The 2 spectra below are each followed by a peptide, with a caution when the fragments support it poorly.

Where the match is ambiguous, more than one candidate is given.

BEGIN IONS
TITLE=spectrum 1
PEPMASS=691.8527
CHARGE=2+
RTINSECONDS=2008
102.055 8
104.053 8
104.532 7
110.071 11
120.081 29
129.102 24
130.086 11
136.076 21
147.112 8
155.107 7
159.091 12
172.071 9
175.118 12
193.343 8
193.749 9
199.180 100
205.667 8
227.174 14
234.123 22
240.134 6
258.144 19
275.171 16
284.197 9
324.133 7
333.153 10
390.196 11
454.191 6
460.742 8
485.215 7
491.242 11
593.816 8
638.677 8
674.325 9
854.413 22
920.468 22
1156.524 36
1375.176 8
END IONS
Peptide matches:
* IIGNMYSLTDQK, high
Organism: Homo sapiens | Termini: one end was not made by the enzyme
Annotation: 104.053 (imm M), 129.102 (y1-H2O), 130.086 (y1-NH3), 136.076 (imm Y), 147.112 (y1), 172.071 (internal-GN), 199.180 (a2), 227.174 (b2), 258.144 (y2-NH3), 275.171 (y2), 284.197 (b3), 390.196 (y3), 491.242 (y4), 674.325 (b6-H2O), 854.413 (y7), 1156.524 (y10)

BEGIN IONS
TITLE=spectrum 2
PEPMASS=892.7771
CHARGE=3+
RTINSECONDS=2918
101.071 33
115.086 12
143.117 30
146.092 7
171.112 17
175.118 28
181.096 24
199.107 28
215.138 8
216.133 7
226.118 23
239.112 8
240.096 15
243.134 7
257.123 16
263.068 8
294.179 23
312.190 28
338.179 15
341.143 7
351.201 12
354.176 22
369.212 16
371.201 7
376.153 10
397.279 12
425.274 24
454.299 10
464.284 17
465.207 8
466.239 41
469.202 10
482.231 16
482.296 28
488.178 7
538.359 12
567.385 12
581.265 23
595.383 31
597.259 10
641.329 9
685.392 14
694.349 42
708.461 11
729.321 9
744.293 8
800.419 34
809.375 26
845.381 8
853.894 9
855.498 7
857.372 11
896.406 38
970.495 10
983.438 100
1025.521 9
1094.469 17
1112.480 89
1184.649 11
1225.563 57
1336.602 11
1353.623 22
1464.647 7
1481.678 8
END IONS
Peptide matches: no confident match

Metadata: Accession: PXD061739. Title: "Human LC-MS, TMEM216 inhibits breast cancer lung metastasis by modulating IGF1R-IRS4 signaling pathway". The sample material stems from Homo sapiens. The study examines how TMEM216 restrains breast cancer lung metastasis through IGF1R-IRS4 signaling. To find TMEM216-associated proteins, Flag-tagged TMEM216 was expressed in 293FT cells, affinity-purified, and the eluate was resolved by SDS-PAGE and analyzed by mass spectrometry. Only a single run is deposited. Anti-Flag affinity purification from Flag-TMEM216 293FT cell extracts, SDS-PAGE with Coomassie staining, band excision, trypsin digestion, nanoLC-MS/MS on Q Exactive, MASCOT search. Experimental condition: strain: 293FT; material: cells; genotype: Flag-TMEM216 expression; treatment: Flag pull-down, bait TMEM216; extract: anti-Flag affinity eluate, SDS-PAGE gel band. Proteolytic enzyme: trypsin. Instrument = Q Exactive; fragmentation = HCD.